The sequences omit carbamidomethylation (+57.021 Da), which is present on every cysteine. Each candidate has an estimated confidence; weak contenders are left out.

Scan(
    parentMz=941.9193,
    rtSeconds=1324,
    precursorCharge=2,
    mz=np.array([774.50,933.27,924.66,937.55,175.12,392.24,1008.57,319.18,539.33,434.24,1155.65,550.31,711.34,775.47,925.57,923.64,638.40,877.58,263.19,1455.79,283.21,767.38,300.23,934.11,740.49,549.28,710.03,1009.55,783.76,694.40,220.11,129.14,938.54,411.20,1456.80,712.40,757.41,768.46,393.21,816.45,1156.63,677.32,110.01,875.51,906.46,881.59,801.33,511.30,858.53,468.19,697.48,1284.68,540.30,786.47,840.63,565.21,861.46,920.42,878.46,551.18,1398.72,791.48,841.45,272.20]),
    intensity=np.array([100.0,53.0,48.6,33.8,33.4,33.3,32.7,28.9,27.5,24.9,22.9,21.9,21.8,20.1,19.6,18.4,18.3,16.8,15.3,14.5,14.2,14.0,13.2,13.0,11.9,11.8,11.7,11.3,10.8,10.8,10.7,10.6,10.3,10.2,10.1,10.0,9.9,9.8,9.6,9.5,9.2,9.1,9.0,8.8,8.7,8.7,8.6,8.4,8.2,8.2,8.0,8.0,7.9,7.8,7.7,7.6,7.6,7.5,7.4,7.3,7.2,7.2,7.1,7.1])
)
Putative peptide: QGNQGNEFAYPKDDSGR
Reliability: 0.99
Next best: none close
Chemical formula: C78H115N25O30; Calculated monoisotopic mass: 1881.8242 Da; Explained intensity: 55%; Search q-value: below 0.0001; Protein match: Uncharacterized protein (TGME49_230850, A0A125YFA7); Protein positions: 438-454; Taxon: Toxoplasma gondii; Observed mass: 1881.824 Da; Stretches of unproven order: Q1-N3, S15-G16
Peak identities:
y1: 175.12
a3: 272.20
b3-NH3: 283.21
b3: 300.23
y3: 319.18
b4-NH3: 411.20
y4: 434.24
b5-NH3: 468.19
y5: 549.28
y6: 677.32
b7-NH3: 711.34
b7-NH3 M+1: 712.40
y7-NH3: 757.41
y7: 774.50
y7 M+1: 775.47
y15-H2O++: 840.63
b8: 875.51
y8-NH3: 920.42
p-H2O++: 933.27
y8: 937.55
y8 M+1: 938.54
y9: 1008.57
y9 M+1: 1009.55
y10: 1155.65
y10 M+1: 1156.63
y11: 1284.68
y12: 1398.72
y13: 1455.79
y13 M+1: 1456.80

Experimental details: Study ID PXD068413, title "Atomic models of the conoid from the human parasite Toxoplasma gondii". Species of origin: Toxoplasma gondii. The proteins were cleaved with trypsin. Instrument of acquisition: Orbitrap Eclipse. Fragment tolerance: 0.5 m/z.